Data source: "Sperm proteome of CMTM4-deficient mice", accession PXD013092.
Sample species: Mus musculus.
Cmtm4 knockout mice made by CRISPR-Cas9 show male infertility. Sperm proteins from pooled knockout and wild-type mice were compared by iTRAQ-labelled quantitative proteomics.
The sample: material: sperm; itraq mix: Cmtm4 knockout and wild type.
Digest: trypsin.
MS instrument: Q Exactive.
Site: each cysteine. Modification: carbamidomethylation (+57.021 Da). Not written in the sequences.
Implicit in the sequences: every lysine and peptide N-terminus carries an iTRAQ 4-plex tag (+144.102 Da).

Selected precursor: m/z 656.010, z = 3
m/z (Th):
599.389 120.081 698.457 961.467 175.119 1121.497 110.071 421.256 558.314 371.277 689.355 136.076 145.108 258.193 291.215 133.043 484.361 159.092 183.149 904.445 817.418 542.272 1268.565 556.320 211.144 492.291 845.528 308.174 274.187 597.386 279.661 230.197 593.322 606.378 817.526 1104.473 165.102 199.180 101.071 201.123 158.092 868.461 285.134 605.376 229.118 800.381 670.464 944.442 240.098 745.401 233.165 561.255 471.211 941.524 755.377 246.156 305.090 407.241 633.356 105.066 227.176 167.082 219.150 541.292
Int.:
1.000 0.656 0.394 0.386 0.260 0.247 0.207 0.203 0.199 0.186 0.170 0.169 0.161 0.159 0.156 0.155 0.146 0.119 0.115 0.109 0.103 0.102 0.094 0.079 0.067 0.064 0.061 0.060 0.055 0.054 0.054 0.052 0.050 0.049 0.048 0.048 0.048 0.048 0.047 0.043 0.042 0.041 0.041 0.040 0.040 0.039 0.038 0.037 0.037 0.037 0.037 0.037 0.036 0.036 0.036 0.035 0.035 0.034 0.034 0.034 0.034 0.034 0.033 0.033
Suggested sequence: LILDVFCGSQMHFVR (99%)
Mods: only the fixed ones | Molecular formula: C86[13C]3H140N23[15N]O22S2 | Calculated monoisotopic mass: 1965.0086 Da | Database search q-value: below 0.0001 | Protein: Glucose-6-phosphate 1-dehydrogenase X (G6pdx, Q00612) | Measured neutral mass: 1965.008 Da | Order not fixed by the main ion series: none
Explained peaks: 599.389 b4, 120.081 imm F, 698.457 b5, 961.467 y8, 175.119 y1, 1121.497 y9, 110.071 imm H, 421.256 y3, 558.314 y4, 371.277 b2, 689.355 y5, 145.108 cleaved tag, 258.193 b1, 133.043 imm C(cam), 484.361 b3, 904.445 y7, 817.418 y6, 1268.565 y10, 845.528 b6, 274.187 y2, 279.661 y4^2+, 230.197 a1, 817.526 a6, 1104.473 y9-NH3, 199.180 int IL-CO, 101.071 imm Q, 201.123 int LD-CO, 158.092 y1-NH3, 285.134 int HF, 229.118 int LD, 800.381 y6-NH3, 670.464 a5, 944.442 y8-NH3, 561.255 y9^2+, 305.090 int CGS, 227.176 int IL, 541.292 y4-NH3